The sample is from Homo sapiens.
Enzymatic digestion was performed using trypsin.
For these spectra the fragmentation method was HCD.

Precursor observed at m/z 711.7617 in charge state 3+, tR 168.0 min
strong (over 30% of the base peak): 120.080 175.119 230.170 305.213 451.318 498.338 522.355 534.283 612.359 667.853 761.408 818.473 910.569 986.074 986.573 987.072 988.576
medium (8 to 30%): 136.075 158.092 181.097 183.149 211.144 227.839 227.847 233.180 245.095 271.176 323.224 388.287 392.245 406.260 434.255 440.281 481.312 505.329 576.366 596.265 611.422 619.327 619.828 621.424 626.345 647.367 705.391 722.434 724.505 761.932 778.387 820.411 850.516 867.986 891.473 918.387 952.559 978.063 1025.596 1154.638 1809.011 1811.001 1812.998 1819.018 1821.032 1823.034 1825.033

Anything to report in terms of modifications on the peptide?
Yes, specifically a TMTpro tag on the N-terminus, a TMTpro tag on K3 and deamidation on N5.

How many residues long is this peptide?
Its length is 13 residues.

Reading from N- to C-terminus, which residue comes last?
Arginine, i.e. R.

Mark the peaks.
175.12: y1+
498.34: y4+
611.42: y5+
724.51: y6+
910.57: y8+
1025.60: y9+
1154.64: y10+
850.52: y12++
434.26: b1+
612.36: b5++
705.39: b7++
761.93: b8++
818.47: b9++
158.09: y1-NH3+
271.18: y2-NH3+
481.31: y4-NH3+
406.26: a1+
305.21: tag ion

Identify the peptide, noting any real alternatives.
(tmtpro)-ELK(tmtpro)EN(deam)GELLPILR (firm)

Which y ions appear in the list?
y1, y4, y5, y6, y8, y9, y10 and y12.

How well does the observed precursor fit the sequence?
With a calculated m/z of 711.7640, the error comes to -3.2 ppm.

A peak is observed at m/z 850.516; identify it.
At m/z 850.516 the ion is y12++, which denotes the last 12 residues (LKENGELLPILR), charge 2+.